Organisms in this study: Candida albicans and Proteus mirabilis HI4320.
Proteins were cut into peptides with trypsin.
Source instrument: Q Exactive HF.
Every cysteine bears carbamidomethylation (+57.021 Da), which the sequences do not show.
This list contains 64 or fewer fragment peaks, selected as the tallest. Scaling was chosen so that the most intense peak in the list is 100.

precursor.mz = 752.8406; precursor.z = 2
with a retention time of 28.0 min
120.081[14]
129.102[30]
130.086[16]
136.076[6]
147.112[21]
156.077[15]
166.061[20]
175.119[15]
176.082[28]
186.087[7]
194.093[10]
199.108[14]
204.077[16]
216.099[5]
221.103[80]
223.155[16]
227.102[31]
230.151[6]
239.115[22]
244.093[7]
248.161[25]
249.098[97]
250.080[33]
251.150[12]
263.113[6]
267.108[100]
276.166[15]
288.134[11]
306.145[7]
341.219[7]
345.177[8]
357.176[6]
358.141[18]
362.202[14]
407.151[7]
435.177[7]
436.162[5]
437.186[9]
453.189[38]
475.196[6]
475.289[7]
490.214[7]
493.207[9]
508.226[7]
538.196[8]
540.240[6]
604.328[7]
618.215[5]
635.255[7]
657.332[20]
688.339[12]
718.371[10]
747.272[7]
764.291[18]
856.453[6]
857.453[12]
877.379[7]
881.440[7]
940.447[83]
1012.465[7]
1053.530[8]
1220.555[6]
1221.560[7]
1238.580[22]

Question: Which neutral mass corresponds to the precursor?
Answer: The neutral mass is 1503.667 Da, from (m/z − 1.00728) × 2.

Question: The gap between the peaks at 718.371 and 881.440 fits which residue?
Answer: The interval measures 163.069 and matches tyrosine (Y), residue mass 163.063.

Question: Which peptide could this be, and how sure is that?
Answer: EHPEMYNELNTK, firm

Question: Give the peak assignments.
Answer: 267.108 [b2], 249.098 [b2-H2O], 129.102 [y1-H2O], 248.161 [y2], 239.115 [a2], 1238.580 [y10], 147.112 [y1], 764.291 [int(PEMYNE)], 358.141 [int(PEM)], 130.086 [y1-NH3], 362.202 [y3], 718.371 [y6], 493.207 [b4], 538.196 [int(EMYN)], 345.177 [y3-NH3], 1012.465 [y8], 604.328 [y5], 881.440 [y7], 1221.560 [y10-NH3], 475.289 [y4], 136.076 [Imm-Y], 475.196 [b4-H2O], 230.151 [y2-H2O], 357.176 [int(NEL)], 1220.555 [y10-H2O]

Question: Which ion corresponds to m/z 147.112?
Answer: Peak m/z 147.112 -> y1: the last residue (K), charge 1+.

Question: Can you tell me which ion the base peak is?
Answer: m/z 267.108 is labelled b2, which refers to the first 2 residues (EH), charge 1+.